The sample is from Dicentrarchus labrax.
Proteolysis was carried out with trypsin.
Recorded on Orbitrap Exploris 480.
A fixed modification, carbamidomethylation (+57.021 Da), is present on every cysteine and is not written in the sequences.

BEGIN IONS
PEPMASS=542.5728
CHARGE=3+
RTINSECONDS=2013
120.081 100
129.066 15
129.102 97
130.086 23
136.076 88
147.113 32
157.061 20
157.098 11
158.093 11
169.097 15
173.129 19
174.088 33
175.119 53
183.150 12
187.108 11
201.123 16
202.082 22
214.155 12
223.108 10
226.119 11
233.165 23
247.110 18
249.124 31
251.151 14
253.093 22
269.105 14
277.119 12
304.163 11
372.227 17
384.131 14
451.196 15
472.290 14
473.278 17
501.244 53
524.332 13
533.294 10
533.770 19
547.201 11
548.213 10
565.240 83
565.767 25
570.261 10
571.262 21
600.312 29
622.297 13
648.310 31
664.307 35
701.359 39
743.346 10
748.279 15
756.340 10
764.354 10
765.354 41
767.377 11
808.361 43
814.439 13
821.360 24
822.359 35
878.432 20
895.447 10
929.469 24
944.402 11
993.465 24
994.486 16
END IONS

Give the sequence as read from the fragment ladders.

Precursor m/z 542.5728, charge 3+, neutral mass 1624.697 Da.

Beginning at water plus a proton (19.018), read the y ions from the C-terminus:
y1 175.119: +156.101 = R
y2 304.163: +129.044 = E
y3 451.196: +147.033 = M(+15.99)
y4 565.240: +114.044 = N
y5 664.307: +99.067 = V
y6 765.354: +101.047 = T
y7 878.432: +113.078 = L/I
y8 993.465: +115.033 = D
The last y ion falls 632.24 short of MH+, which corresponds to residues left unassigned

b series from the N-terminal end, starting value H+ (1.007):
b2 202.082: +201.075 = a gap that could be N + S
b 748.279: +546.197 = residues left unassigned

Between the cleavages of b 202.082 and y 993.465, by the precursor mass: 431.16 = residues left unassigned

Reading, N- to C-terminus: [gap 201.075][gap 431.16]DLTVNM[Oxidation]ER (unresolved stretches are given as masses). Each L may be isoleucine.

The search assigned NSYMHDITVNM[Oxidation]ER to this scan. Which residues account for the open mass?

The gap of 201.075 is NS, calculated 201.075.
The gap of 431.16 is YMH, calculated 431.163.
Total: 1624.697 Da calculated, 1624.697 Da from the precursor.

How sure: very strong, 99%
Peak annotations: [(136.076, "immonium Y"), (158.093, "y1-NH3"), (174.088, "a2"), (175.119, "y1"), (202.082, "b2"), (304.163, "y2"), (384.131, "int(MHD)"), (451.196, "y3"), (501.244, "y4-CH4SO"), (533.770, "y9-CH4SO²⁺"), (547.201, "int(YMHD)"), (548.213, "y4-NH3"), (565.240, "y4"), (565.767, "y9²⁺"), (600.312, "y5-CH4SO"), (664.307, "y5"), (701.359, "y6-CH4SO"), (748.279, "b6"), (756.340, "y12²⁺"), (765.354, "y6"), (814.439, "y7-CH4SO"), (878.432, "y7"), (929.469, "y8-CH4SO"), (944.402, "b8-H2O"), (993.465, "y8")]